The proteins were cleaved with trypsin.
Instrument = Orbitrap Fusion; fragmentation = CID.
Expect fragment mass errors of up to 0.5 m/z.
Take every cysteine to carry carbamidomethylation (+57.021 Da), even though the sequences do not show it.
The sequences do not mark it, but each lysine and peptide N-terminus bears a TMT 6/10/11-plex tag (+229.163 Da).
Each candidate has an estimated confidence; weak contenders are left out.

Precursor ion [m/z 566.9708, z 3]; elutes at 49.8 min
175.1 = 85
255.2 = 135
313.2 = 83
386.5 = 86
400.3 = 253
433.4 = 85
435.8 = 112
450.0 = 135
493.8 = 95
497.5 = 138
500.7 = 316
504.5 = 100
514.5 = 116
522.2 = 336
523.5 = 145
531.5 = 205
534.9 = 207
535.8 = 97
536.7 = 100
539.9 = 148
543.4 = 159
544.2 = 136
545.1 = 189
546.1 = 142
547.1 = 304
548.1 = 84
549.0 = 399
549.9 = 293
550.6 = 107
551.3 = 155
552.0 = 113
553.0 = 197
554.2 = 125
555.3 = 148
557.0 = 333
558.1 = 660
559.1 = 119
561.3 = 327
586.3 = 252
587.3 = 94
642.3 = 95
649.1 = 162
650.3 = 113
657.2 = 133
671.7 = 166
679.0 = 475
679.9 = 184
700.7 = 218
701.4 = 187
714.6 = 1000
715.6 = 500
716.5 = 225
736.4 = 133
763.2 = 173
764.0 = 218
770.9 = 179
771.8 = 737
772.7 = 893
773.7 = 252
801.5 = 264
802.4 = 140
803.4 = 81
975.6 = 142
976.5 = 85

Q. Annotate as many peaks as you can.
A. 175.1 (y1), 255.2 (y2-NH3), 386.5 (b1), 400.3 (y4), 450.0 (b5++), 514.5 (b2), 522.2 (b7++), 561.3 (p-H2O+++), 586.3 (y5), 587.3 (y5 13C), 657.2 (y6 or y12++), 679.0 (b10++), 714.6 (b11++ or y7), 763.2 (b12++), 801.5 (y8), 802.4 (y8 13C)

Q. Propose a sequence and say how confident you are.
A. RQQQQSGAWGAPR (0.99)

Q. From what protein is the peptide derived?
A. Leucine-rich repeat and calponin homology domain-containing protein 4 (LRCH4, O75427), residues 417 to 429.